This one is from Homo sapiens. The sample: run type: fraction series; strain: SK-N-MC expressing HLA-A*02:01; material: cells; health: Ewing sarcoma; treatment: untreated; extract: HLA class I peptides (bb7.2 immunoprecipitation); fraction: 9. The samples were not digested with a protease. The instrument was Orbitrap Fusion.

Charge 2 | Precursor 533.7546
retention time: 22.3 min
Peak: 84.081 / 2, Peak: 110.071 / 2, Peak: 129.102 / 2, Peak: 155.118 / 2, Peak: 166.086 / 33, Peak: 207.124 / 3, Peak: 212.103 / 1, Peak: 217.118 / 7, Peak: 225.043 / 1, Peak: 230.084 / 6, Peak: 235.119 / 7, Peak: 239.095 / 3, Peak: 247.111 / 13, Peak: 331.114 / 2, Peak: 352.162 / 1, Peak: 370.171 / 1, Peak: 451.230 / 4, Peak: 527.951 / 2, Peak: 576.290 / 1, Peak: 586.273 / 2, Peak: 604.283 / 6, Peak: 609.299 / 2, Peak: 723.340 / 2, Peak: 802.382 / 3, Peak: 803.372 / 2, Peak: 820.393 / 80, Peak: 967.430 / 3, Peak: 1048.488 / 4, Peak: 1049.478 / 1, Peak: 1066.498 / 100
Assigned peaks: 1066.498 (prec) | 820.393 (y8) | 247.111 (b2) | 217.118 (y2) | 604.283 (internal PNGTPH) | 451.230 (y4) | 967.430 (y9) | 802.382 (y8-H2O) | 723.340 (y7) | 803.372 (y8-NH3) | 110.071 (imm(H)) | 609.299 (y6) | 370.171 (internal PNGT)
Peptide call: VM(ox)PNGTPHPT 99%
Molecular formula: C45H71N13O15S
Bond coverage: 6 of 9
Species: Homo sapiens
Residues the ladder does not order: G5-T6, P7-H8, P9-T10